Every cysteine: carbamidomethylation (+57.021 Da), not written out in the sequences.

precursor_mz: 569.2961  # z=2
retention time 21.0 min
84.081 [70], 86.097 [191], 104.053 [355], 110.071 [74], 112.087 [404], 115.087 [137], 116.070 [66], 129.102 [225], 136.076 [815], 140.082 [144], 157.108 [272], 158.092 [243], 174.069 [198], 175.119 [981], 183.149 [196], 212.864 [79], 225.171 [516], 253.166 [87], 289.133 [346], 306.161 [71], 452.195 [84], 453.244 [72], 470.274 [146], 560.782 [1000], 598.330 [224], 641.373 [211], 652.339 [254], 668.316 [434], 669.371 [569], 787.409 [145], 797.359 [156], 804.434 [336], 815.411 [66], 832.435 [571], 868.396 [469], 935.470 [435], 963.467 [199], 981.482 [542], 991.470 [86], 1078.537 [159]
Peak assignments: 86.097 L/I immonium, 104.053 M immonium, 112.087 R-NH3 immonium, 136.076 Y immonium, 157.108 y1-H2O, 158.092 y1-NH3, 175.119 y1, 253.166 b2-NH3, 289.133 y2-NH3, 306.161 y2, 452.195 y3-NH3, 453.244 b4-NH3, 470.274 b4, 560.782 p-NH3++, 598.330 b6, 641.373 a7, 652.339 b7-NH3, 668.316 y6, 669.371 b7, 797.359 y7, 804.434 a8, 815.411 b8-NH3, 832.435 b8, 868.396 y8, 935.470 a9, 963.467 b9, 981.482 y9
Call: RLAEGAAYMR
Est. probability: 0.99
Next best: none close
Modified residues: none
Molecular formula: C48H80N16O14S
Calculated mass: 1136.5761 Da
Precursor error: +1.4 ppm
Matched intensity: 82%
Order not shown by the fragments: G5-A6

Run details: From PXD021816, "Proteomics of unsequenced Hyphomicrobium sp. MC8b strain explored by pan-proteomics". Organism(s): Hyphomicrobium sp. MC8b. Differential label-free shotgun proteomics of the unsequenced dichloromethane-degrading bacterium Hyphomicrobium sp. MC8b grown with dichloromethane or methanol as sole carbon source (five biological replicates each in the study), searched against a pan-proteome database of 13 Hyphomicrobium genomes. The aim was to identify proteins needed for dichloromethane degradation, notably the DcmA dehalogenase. Experimental condition: strain: MC8b; material: cells; medium: mineral minimal medium; time: exponential phase; genome: PRJEB40967. The protease here was trypsin. Instrument of acquisition: Q Exactive HF.